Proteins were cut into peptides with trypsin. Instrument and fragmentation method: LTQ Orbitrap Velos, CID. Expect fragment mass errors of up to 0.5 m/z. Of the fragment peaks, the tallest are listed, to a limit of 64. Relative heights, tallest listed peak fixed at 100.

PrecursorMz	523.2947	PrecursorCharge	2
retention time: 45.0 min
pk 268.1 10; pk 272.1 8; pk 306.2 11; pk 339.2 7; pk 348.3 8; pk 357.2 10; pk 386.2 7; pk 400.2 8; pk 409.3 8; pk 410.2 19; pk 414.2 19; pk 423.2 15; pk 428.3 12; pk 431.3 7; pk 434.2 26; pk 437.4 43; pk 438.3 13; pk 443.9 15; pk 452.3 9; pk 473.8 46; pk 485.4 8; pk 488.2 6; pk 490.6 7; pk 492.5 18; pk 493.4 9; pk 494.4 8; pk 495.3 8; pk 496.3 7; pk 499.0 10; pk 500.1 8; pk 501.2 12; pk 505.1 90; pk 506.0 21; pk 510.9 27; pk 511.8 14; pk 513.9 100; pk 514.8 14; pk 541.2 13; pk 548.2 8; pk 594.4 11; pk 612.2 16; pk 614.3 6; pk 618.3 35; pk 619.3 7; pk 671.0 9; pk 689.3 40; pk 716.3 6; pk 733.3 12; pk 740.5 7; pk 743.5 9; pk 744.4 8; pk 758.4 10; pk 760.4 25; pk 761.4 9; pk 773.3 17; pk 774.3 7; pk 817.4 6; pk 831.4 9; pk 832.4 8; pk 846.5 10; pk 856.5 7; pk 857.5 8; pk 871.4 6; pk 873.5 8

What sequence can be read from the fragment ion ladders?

Taking the precursor at m/z 523.2947 with its charge of 2+, we get a neutral mass of 1044.575 Da.

y ions, from the C-terminus, starting at water plus a proton (19.018):
y2 306.2: +287.2 = perhaps M + R, or T + W (order unknown)
y3 434.2: +128.0 = K/Q
y4 505.1: +70.9 = A
y5 618.3: +113.2 = L/I
y6 689.3: +71.0 = A
y7 760.4: +71.1 = A
y8 873.5: +113.1 = L/I
MH+ - last y ion: 172.1 = perhaps A + T, or D + G (order unknown)

b series | from N-terminus | start H+ (1.007):
b? 357.2: +356.2 = a stretch that the mass alone does not identify
b? 428.3: +71.1 = A
b? 541.2: +112.9 = L/I
b? 612.2: +71.0 = A
b? 740.5: +128.3 = K/Q
b? 871.4: +130.9 = M
Last b -> MH+ - H2O (whole peptide): 156.2 = R

From these steps alone: <172.1>LAALA(K/Q)MR. I and L are not distinguished.

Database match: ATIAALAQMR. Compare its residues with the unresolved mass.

AT accounts for the 172.1 gap (calc. 172.085).
Total: 1044.575 Da calculated, 1044.575 Da from the precursor.

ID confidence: firm
Fragment assignments: 268.1 [b3-H2O]; 306.2 [y2]; 339.2 [b4-H2O]; 357.2 [b4]; 410.2 [b5-H2O]; 428.3 [b5]; 434.2 [y3]; 437.4 [y8^2]; 488.2 [y4-NH3]; 505.1 [y4]; 506.0 [y4 iso1]; 513.9 [p-H2O^2]; 541.2 [b6]; 612.2 [b7]; 618.3 [y5]; 619.3 [y5 iso1]; 689.3 [y6]; 740.5 [b8]; 760.4 [y7]; 761.4 [y7 iso1]; 856.5 [y8-NH3]; 871.4 [b9]; 873.5 [y8]